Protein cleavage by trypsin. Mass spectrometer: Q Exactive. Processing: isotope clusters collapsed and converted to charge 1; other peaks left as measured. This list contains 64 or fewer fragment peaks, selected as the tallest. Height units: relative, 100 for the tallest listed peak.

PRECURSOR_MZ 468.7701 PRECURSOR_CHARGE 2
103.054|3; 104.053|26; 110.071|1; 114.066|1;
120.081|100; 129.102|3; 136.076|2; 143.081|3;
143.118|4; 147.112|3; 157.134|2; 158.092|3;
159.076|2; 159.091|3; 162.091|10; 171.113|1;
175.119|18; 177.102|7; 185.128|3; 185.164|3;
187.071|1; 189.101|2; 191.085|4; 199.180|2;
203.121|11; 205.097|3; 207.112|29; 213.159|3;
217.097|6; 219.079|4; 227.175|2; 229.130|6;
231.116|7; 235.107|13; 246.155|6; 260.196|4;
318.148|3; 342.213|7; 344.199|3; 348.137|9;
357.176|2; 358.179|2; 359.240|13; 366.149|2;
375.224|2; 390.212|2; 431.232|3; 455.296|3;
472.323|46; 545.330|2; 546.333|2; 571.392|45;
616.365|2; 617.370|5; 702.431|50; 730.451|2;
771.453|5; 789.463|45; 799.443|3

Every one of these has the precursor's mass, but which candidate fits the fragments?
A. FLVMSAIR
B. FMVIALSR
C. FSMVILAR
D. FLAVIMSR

It is C, FSMVILAR. Compare the matched b and y ions: 3 for A, 2 for B, 9 for C and 2 for D.

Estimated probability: 0.99
Identified fragments:
- 104.053: M immonium
- 120.081: F immonium
- 157.134: int(LA-CO)
- 158.092: y1-NH3
- 175.119: y1
- 185.128: int(LA)
- 185.164: int(VI-CO)
- 191.085: int(SM-CO)
- 199.180: int(IL-CO)
- 203.121: int(MV-CO)
- 207.112: a2
- 213.159: int(VI)
- 217.097: b2-H2O
- 219.079: int(SM)
- 227.175: int(IL)
- 229.130: y2-NH3
- 231.116: int(MV)
- 235.107: b2
- 246.155: y2
- 318.148: int(SMV)
- 342.213: y3-NH3
- 344.199: int(MVI)
- 348.137: b3-H2O
- 359.240: y3
- 366.149: b3
- 431.232: int(SMVI)
- 455.296: y4-NH3
- 472.323: y4
- 571.392: y5
- 702.431: y6
- 771.453: y7-H2O
- 789.463: y7